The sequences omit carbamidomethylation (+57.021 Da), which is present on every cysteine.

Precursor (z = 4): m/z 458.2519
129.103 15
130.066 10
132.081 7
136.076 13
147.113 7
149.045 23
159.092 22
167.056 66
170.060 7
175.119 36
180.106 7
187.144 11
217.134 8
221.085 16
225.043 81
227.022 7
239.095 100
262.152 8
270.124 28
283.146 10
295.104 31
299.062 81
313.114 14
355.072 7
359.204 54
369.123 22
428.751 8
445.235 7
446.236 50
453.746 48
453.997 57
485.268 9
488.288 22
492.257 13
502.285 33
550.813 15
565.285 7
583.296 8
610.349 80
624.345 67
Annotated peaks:
175.119  y1 +R
262.152  y2 +S
359.204  y3 +P
180.106  y3++
446.236  y4 +S
583.296  y5 +H
428.751  b6++
502.285  b7++ +F
550.813  b8++ +P
624.345  b9++ +F
565.285  y5-H2O
283.146  y5-H2O++
453.746  precursor-H2O++++
453.997  precursor-NH3++++
159.092  imm W
Ranking: {"WIRRPFFPFHSPSR": "very strong"}
PTMs: none
Elemental formula: C89H124N26O17
Precursor error: +8.0 ppm
Share of listed intensity explained: 38%
Bonds covered: 8 of 13
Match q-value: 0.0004
Source protein: Alpha-crystallin B chain (CRYAB, P02511)
Measured neutral mass: 1828.978 Da

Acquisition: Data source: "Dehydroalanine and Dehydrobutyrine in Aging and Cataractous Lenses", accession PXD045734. The sample originates from Homo sapiens. Sample conditions: material: lens fiber cells; extract: urea-insoluble fraction; lens region: outer nucleus. Proteins were subjected to digestion with trypsin. Recorded with HCD fragmentation (instrument: Q Exactive).